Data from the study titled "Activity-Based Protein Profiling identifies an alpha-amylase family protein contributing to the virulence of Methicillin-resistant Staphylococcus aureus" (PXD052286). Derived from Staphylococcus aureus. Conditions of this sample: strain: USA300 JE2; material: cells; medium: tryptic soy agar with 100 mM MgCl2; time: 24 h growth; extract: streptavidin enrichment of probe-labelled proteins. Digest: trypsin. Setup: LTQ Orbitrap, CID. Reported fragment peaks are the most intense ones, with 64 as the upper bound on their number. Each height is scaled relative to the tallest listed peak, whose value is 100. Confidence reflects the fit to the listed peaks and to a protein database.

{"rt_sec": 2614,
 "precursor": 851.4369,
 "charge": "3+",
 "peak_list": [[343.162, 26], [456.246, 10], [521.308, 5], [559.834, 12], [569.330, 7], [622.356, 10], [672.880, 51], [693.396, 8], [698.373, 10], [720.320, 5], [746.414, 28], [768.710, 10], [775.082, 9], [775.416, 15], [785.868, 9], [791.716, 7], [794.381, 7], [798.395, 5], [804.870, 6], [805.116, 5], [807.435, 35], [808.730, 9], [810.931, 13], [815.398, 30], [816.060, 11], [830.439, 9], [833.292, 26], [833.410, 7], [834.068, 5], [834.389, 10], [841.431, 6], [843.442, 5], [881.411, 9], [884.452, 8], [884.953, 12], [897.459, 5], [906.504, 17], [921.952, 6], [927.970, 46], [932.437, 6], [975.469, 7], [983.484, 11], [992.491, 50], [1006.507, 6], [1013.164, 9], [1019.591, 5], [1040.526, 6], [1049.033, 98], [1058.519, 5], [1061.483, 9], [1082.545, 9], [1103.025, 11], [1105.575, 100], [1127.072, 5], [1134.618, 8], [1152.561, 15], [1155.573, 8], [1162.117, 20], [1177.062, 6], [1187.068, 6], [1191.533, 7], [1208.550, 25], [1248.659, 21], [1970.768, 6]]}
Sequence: NDIILESM[Oxidation]EFPEPVIHLSVEPK
Estimated probability: 90%
Chemical formula: C115H182N26O37S
Calculated monoisotopic mass: 2551.2880 Da
Mass error: +0.3 ppm
Bonds covered: 10 of 21
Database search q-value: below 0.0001
Order not shown by the fragments: N1-D2, P11-E12, P13-K22
Marked peaks:
  343.162 b3
  456.246 b4
  559.834 y10++
  569.330 b5
  672.880 y12++
  698.373 b6
  746.414 y13++
  775.082 y20+++
  775.416 y20+++ isotope
  810.931 y14++
  884.452 y15++
  884.953 y15++ isotope
  927.970 y16++
  932.437 b8
  983.484 y17-H2O++
  992.491 y17++
  1040.526 y18-NH3++
  1049.033 y18++
  1061.483 b9
  1105.575 y19++
  1162.117 y20++
  1191.533 b10-NH3
  1208.550 b10